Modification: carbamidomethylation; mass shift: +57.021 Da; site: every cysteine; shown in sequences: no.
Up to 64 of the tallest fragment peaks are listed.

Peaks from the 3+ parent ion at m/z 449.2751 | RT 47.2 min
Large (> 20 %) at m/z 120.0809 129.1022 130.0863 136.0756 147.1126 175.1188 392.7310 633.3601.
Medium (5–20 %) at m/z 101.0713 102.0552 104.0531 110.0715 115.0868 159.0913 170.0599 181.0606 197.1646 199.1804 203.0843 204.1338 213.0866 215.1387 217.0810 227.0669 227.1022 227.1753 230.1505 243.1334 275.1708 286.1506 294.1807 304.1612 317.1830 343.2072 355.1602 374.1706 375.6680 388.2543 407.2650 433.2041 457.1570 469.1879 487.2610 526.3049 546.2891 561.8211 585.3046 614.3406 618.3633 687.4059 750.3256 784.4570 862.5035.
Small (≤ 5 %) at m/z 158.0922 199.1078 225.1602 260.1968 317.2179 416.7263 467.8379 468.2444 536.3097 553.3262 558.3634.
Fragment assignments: 147.1126 y(1), 260.1968 y(2), 407.2650 y(3), 204.1338 y(3)(2+), 536.3097 y(4), 633.3601 y(5), 317.1830 y(5)(2+), 862.5035 y(7), 129.1022 y(1)-H2O, 130.0863 y(1)-NH3, 225.1602 b(2)-NH3, 374.1706 PEF internal, 102.0552 imm E, 120.0809 imm F
Peptide: KLLETKPEFLK [secure, 99%]
Monoisotopic mass: 1344.8017 Da
Matched intensity: 40%
Bond coverage: 6 of 10
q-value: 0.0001
Protein: Rho GTPase-activating protein 35 (ARHGAP35, Q9NRY4)
Organism: Homo sapiens

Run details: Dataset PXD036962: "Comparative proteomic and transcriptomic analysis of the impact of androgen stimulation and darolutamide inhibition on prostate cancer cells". The sample was prepared from Homo sapiens. Androgen-sensitive VCaP prostate cancer cells were stimulated with the synthetic androgen R1881 and treated with the AR antagonist darolutamide, and profiled by label-free proteomics at two time points. The study compares protein responses with transcript responses to androgen stimulation and AR inhibition. Conditions of this sample: strain: VCaP; material: prostate cancer cell line. The peptides result from digestion with trypsin. Instrument and fragmentation method: Q Exactive Plus, HCD.